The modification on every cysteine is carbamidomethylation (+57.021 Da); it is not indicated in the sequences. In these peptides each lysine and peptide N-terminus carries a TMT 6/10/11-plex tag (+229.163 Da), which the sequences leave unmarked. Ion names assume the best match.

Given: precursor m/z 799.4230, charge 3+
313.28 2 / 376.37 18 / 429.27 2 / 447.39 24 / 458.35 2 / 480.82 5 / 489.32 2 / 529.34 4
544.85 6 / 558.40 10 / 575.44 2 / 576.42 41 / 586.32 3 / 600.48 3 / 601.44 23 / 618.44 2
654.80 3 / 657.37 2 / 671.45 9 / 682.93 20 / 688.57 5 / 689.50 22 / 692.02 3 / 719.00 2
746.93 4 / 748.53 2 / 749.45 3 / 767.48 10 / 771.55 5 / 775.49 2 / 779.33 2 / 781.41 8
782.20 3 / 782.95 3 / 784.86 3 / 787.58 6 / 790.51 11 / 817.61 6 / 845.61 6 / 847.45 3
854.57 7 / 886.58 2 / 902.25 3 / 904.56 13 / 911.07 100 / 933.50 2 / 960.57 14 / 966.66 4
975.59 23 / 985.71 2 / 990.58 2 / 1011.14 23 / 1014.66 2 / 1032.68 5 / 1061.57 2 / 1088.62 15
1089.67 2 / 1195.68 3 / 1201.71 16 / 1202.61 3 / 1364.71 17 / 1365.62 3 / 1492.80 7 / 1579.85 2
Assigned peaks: 911.07 = b13 2+, 576.42 = y3, 447.39 = y2, 601.44 = b8 2+ or b3-NH3, 1011.14 = b15 2+ or y15-H2O 2+, 975.59 = b14 2+, 689.50 = y4, 682.93 = b9 2+, 376.37 = y1, 1364.71 = b9, 1201.71 = b8, 1088.62 = b7, 960.57 = b6, 904.56 = y6, 790.51 = b11 2+, 558.40 = y3-H2O, 671.45 = y4-H2O, 781.41 = b11-H2O 2+, 1492.80 = b10, 854.57 = b12 2+, 817.61 = y5, 845.61 = b12-H2O 2+, 1032.68 = y7, 966.66 = b14-H2O 2+, 746.93 = b10 2+, 847.45 = b5, 1195.68 = y8, 1202.61 = b8 isotope, 1365.62 = b9 isotope, 886.58 = y6-H2O, 719.00 = y10 2+, 618.44 = b3, 489.32 = b2, 1579.85 = b11, 1089.67 = b7 isotope
Hits:
- QMENDIQLYQSQLEAK	almost certain, 99%
Mods: only the fixed ones; Calculated mass: 2395.2459 Da; Mass error: +0.5 ppm; Explained intensity: 83%; Cleavages seen: 13 of 15; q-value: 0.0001; Species: Homo sapiens; Neutral mass: 2395.247 Da; Stretches of unproven order: Q1-M2, N4-D5

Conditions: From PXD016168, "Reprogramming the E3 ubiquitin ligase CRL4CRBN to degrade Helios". Sampled organism(s): Homo sapiens. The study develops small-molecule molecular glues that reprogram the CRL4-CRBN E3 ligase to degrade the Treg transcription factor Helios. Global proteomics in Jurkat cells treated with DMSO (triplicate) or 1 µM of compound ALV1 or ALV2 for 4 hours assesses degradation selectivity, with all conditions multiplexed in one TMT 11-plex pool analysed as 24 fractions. Experimental condition: run type: fraction series; strain: Jurkat; material: cells; health: T-cell acute lymphoblastic leukemia cell line; time: 4 hours; tmt channels: vehicle (DMSO) x3, ALV1 1 µM, ALV2 1 µM; fraction: 21. Enzyme: trypsin. For these measurements the instrument was Orbitrap Fusion Lumos and fragmentation was done by CID. Fragments were measured at unit resolution, so match them within 0.5 m/z.